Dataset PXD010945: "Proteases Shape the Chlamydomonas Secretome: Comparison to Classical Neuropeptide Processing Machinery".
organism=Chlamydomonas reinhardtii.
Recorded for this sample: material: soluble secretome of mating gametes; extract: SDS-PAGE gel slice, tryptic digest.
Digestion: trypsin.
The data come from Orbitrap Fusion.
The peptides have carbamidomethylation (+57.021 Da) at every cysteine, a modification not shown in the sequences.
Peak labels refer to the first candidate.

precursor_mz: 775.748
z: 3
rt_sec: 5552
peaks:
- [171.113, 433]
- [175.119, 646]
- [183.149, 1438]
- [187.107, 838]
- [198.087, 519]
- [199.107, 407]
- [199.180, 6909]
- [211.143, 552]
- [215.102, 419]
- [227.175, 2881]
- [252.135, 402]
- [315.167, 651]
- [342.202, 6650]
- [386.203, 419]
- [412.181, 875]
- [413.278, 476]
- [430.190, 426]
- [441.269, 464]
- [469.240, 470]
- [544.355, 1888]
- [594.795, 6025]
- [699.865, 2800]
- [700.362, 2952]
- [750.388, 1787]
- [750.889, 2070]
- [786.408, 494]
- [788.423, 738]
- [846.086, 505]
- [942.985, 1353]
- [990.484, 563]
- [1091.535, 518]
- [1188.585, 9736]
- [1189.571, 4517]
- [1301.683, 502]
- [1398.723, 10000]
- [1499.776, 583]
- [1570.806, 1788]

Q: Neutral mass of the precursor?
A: The calculation (m/z − 1.00728) × 3 returns 2324.222 Da.

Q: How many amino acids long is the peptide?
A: 22 residues long.

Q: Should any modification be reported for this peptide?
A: Modifications to report: none.

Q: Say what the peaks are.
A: {"y12": 1398.723, "y10": 1188.585, "a2": 199.180, "b3": 342.202, "y10++": 594.795, "y20+++": 700.362, "b2": 227.175, "y12++": 699.865, "y13++ iso1": 750.889, "y4": 544.355, "y14": 1570.806, "y13++": 750.388, "int(PL-CO)": 183.149, "y18++": 942.985, "int(DV-CO)": 187.107, "y6": 788.423, "int(VGSA)": 315.167, "y1": 175.119, "y13": 1499.776, "y8": 990.484, "int(PL)": 211.143, "y9": 1091.535, "a4": 413.278, "b4": 441.269, "int(AV)": 171.113, "int(DV)": 215.102, "y6-NH3++": 386.203, "int(TP)": 199.107}

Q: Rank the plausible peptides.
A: LIDVGSAVATPLPTSDEDKLQR [0.99]